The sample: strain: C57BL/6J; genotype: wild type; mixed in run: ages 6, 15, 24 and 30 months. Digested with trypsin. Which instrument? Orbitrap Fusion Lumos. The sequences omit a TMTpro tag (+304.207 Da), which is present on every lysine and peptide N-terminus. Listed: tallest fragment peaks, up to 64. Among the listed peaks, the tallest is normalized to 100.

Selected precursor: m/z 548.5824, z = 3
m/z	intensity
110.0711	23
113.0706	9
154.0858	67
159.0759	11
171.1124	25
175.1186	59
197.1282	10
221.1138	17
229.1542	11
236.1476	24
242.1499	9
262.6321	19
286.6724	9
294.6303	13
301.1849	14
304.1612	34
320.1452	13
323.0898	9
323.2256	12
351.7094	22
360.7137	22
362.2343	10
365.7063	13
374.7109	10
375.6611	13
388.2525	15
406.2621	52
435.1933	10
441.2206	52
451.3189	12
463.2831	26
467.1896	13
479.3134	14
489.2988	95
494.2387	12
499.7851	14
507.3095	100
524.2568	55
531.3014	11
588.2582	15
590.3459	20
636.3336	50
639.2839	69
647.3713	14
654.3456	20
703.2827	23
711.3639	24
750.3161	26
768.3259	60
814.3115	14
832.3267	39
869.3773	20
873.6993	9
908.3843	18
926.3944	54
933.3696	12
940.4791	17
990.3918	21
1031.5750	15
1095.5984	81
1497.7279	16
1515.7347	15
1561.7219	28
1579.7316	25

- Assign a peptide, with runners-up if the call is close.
  TTM(+15.99)GTEDM(+15.99)HER, probability 99%

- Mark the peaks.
  110.0711: immonium H
159.0759: int(GT)
175.1186: y1
221.1138: y3(2+)
262.6321: y4-64(2+)
294.6303: y4(2+)
304.1612: y2
406.2621: b1
435.1933: y7-64(2+)
441.2206: y3
467.1896: y7(2+)
479.3134: a2
489.2988: b2-18
507.3095: b2
524.2568: y4-64
588.2582: y4
590.3459: b3-64
636.3336: b3-18
639.2839: y5-64
647.3713: b4-64
654.3456: b3
703.2827: y5
711.3639: b4
768.3259: y6-64
814.3115: y6-18
832.3267: y6
869.3773: y7-64
926.3944: y8-64
933.3696: y7
990.3918: y8